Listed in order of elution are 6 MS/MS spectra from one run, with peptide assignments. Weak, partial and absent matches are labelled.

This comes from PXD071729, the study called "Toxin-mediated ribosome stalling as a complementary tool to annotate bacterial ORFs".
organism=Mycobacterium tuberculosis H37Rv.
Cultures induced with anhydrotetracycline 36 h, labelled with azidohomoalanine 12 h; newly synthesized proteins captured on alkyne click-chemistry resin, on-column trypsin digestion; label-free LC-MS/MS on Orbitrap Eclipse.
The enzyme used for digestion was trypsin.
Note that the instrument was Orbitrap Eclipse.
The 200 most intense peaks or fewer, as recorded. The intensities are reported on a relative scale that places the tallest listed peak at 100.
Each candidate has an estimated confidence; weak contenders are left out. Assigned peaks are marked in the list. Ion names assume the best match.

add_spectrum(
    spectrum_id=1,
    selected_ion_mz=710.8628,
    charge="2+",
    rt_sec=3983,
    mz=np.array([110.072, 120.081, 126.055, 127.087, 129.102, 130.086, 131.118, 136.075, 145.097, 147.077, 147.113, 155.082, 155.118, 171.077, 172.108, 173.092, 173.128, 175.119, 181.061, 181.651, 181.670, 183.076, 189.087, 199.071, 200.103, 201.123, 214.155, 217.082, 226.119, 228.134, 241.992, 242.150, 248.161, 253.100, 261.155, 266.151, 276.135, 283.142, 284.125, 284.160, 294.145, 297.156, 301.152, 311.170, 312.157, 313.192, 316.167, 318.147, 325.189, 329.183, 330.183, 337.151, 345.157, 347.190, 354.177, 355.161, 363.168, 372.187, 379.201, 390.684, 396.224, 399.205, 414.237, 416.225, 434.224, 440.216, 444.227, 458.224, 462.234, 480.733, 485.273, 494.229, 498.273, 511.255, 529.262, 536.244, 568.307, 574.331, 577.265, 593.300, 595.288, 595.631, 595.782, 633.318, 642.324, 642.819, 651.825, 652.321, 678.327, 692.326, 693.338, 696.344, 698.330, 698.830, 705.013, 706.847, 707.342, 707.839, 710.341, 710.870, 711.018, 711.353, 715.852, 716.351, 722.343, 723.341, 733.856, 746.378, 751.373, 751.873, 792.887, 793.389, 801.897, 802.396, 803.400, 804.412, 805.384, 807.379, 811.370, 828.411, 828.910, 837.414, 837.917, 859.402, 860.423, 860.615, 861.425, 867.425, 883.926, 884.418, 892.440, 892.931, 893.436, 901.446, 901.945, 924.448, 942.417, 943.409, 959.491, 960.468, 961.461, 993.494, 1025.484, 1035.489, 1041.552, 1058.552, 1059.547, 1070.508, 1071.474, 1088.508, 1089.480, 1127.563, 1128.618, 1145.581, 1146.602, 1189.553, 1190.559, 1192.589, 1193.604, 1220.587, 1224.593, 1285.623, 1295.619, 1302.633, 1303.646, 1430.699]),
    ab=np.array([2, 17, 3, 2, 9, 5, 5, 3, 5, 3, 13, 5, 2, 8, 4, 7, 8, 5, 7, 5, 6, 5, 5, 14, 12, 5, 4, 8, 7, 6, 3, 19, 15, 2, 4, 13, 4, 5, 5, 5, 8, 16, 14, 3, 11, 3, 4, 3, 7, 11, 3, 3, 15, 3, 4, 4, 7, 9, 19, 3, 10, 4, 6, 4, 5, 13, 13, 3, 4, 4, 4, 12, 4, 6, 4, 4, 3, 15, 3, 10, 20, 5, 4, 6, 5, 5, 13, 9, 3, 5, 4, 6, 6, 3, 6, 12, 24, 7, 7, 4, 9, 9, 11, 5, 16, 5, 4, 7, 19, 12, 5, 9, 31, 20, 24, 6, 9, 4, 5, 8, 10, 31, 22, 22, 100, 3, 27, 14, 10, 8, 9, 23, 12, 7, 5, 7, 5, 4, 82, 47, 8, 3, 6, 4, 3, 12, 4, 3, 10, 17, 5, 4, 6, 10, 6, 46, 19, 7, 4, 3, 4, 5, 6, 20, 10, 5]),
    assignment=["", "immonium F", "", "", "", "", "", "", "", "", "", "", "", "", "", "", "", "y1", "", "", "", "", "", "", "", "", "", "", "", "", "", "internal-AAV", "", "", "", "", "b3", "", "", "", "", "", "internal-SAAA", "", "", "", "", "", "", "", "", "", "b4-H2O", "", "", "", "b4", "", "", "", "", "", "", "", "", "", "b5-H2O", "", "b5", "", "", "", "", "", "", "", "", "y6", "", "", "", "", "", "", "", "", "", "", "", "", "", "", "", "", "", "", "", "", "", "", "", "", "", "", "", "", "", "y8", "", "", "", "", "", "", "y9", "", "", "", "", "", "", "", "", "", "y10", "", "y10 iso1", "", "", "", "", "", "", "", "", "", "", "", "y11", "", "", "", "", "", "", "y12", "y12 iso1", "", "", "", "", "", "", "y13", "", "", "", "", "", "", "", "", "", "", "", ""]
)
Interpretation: GAFSVVGGGDSAAAVR, high
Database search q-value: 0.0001

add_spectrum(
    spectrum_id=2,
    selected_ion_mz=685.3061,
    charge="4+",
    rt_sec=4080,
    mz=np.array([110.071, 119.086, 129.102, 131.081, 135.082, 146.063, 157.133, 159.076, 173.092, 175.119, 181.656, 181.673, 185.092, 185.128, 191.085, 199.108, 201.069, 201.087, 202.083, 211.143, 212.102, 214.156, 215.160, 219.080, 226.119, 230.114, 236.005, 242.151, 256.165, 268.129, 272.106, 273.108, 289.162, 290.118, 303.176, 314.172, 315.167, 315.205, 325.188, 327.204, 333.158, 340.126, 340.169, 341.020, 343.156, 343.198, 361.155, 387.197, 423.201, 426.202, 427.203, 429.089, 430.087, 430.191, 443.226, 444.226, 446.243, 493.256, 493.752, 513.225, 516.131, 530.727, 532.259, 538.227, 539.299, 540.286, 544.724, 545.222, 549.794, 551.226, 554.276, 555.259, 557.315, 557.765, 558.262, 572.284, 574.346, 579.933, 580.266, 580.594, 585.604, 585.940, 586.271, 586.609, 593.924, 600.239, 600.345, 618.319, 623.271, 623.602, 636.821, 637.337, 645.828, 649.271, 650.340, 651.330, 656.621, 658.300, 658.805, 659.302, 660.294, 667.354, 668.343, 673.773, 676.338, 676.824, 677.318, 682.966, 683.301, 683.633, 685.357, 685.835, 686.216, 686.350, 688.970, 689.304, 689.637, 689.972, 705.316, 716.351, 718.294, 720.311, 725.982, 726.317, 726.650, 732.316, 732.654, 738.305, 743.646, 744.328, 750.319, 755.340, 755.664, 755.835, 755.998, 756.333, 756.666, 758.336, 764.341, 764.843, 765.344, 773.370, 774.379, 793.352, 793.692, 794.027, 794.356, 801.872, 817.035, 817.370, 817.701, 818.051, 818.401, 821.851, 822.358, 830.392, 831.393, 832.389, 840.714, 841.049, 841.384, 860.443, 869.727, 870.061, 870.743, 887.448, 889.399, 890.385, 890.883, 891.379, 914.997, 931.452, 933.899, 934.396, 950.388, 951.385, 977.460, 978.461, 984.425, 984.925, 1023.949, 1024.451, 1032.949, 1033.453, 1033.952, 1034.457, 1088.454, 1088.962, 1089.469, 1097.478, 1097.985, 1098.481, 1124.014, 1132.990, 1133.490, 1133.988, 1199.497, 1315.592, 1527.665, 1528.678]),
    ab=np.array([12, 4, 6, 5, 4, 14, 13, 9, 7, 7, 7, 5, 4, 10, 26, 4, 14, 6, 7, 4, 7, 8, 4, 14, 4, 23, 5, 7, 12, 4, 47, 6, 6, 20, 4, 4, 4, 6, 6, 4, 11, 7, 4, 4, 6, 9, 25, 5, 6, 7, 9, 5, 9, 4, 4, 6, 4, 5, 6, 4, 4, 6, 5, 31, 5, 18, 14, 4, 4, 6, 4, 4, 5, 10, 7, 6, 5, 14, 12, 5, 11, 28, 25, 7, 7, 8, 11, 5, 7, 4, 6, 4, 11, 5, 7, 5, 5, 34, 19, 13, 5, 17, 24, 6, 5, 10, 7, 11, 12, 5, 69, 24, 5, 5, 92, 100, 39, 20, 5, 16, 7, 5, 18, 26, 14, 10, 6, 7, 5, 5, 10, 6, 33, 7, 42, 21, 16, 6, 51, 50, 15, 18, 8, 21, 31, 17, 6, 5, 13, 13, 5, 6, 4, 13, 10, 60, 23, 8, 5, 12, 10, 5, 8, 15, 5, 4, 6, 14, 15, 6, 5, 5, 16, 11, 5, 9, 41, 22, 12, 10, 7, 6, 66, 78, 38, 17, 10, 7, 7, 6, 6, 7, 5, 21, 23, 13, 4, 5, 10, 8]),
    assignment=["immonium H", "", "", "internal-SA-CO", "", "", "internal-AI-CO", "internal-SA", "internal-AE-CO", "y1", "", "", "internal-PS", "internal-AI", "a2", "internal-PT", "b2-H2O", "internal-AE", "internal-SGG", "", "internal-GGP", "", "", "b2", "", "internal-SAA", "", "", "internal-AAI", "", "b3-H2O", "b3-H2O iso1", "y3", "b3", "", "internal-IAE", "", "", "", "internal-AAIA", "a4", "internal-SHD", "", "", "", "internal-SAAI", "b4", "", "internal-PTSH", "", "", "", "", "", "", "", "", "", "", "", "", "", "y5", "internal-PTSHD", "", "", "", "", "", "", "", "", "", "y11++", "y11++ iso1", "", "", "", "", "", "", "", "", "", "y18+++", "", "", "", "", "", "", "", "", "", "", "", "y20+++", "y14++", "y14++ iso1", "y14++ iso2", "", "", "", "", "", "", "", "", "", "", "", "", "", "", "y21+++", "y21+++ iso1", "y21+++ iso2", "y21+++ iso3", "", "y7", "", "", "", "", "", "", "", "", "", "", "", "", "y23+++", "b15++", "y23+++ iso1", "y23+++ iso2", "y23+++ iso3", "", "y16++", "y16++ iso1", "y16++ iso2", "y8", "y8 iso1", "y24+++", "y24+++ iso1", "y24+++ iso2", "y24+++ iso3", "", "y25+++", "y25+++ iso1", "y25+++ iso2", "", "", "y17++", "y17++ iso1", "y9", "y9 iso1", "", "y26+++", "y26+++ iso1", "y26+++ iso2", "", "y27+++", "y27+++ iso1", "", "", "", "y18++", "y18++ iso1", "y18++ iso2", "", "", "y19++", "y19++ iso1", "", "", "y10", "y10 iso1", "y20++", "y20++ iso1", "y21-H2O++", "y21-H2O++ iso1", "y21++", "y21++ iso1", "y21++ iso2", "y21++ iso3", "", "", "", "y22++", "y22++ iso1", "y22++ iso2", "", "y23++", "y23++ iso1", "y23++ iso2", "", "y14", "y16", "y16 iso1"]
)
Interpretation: MSAAIAEPTSHDPDSGGHFGGPSGWGGR, high
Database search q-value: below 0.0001

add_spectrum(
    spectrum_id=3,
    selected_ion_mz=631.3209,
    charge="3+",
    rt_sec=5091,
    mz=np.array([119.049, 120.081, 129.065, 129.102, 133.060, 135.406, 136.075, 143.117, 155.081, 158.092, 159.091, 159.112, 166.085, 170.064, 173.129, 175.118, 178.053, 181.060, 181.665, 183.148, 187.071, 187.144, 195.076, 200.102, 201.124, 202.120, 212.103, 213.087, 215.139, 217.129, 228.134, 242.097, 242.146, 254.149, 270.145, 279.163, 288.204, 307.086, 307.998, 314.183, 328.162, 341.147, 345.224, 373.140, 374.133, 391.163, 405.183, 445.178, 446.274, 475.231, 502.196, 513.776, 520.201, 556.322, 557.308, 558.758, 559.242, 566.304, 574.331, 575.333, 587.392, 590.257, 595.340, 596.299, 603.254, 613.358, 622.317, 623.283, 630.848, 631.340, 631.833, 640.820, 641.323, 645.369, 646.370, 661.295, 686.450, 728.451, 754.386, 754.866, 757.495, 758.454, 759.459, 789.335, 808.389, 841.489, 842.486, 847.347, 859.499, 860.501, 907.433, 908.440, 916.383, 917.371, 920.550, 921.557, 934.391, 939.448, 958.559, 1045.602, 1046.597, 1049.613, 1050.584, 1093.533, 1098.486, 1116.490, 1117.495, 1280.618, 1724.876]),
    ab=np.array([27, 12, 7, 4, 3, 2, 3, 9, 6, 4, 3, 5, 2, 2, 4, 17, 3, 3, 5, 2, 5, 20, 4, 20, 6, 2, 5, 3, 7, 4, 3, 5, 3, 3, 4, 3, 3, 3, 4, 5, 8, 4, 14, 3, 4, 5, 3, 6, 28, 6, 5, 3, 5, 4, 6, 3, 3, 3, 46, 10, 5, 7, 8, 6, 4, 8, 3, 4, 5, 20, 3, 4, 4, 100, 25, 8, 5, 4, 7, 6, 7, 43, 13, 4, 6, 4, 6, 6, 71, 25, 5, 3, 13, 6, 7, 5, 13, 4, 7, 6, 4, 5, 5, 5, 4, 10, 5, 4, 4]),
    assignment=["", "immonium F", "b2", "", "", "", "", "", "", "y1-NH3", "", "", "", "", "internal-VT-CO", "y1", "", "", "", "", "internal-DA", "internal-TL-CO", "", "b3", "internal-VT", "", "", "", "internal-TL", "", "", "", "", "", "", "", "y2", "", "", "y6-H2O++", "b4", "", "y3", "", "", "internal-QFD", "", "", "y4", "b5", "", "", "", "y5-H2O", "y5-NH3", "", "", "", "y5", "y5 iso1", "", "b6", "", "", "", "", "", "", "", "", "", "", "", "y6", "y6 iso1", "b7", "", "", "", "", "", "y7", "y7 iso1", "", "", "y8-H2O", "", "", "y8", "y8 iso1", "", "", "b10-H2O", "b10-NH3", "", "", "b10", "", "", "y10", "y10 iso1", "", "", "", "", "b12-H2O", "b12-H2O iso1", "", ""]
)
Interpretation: GAAQFDAGESVTLAQTGLR, high
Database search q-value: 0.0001

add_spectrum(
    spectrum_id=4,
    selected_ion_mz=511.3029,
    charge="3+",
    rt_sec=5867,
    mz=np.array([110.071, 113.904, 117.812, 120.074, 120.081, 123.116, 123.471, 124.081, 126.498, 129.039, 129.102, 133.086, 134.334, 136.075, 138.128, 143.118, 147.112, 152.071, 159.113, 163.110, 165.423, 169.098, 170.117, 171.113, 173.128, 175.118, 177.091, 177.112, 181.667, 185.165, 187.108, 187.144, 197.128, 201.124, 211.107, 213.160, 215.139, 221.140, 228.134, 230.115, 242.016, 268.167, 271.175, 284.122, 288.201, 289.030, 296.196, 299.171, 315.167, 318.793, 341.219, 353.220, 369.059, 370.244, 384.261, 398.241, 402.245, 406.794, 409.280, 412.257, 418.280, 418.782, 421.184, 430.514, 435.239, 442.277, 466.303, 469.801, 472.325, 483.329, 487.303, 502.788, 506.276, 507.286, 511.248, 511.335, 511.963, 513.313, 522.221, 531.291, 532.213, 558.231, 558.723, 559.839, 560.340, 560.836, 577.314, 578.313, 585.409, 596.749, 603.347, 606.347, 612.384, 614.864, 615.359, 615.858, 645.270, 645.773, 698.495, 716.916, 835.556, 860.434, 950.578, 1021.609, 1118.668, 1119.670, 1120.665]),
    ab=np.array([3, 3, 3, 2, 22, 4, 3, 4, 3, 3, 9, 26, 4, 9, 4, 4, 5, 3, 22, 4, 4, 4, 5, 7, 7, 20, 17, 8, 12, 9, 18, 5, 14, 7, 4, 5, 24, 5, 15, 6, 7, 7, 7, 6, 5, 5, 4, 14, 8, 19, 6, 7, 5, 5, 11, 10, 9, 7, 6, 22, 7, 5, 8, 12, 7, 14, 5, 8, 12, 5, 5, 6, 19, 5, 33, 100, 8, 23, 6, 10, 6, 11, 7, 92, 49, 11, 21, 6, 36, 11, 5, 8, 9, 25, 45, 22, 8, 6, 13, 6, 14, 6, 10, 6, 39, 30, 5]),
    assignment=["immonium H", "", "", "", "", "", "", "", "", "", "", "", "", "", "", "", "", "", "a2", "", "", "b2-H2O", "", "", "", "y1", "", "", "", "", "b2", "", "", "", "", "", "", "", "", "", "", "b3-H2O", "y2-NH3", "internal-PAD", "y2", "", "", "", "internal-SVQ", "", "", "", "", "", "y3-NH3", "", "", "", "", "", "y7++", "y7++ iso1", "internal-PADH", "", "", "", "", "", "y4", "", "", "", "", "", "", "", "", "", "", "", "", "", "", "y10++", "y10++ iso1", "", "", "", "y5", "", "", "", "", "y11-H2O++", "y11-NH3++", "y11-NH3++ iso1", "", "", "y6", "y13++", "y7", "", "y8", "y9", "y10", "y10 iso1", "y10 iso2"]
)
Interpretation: VSVQPADHILAILR, high
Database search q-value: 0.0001

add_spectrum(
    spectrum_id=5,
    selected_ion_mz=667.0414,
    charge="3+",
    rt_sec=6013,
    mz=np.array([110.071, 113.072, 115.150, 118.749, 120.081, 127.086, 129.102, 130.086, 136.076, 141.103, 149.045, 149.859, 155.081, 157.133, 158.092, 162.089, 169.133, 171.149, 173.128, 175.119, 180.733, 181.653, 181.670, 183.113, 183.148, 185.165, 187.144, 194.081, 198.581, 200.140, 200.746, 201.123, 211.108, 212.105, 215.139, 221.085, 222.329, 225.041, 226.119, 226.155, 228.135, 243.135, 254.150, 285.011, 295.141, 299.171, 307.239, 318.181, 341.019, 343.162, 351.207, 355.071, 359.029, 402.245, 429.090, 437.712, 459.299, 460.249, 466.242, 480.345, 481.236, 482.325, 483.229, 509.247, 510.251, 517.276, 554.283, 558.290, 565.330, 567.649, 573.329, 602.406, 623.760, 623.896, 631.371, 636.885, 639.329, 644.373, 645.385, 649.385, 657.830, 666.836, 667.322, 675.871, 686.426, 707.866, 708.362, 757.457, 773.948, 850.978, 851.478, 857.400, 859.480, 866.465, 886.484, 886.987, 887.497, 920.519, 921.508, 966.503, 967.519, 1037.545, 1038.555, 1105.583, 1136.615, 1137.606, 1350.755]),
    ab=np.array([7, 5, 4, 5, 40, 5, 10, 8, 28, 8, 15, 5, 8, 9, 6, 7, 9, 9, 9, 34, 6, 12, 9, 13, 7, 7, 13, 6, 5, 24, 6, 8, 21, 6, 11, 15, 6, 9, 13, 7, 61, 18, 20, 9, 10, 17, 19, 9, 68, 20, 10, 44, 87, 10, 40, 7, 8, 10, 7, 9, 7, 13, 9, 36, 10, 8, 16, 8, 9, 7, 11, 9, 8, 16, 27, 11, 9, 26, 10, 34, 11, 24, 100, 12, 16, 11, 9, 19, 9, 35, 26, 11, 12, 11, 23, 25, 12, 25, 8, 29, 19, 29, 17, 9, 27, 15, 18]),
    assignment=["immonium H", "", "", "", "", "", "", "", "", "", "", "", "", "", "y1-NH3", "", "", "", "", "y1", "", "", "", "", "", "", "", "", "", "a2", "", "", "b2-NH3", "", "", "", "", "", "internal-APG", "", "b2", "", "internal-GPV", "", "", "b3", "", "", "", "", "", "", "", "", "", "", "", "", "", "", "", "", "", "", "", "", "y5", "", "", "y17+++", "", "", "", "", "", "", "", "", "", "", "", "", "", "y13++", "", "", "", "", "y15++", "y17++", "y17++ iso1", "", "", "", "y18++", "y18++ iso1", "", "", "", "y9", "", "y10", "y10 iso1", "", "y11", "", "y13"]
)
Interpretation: VQAPGPVTLVAGLELANGHR, fairly high
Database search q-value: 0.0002

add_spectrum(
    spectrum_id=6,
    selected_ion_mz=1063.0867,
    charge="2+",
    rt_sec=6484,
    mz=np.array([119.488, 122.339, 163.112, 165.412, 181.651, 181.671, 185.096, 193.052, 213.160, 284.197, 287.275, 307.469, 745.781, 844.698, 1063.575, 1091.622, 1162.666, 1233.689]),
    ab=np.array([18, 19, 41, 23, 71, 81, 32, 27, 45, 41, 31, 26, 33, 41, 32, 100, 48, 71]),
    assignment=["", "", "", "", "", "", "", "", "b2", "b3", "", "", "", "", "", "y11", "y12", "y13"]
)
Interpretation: LVALSGTSYAAGYVSGVAALVR, low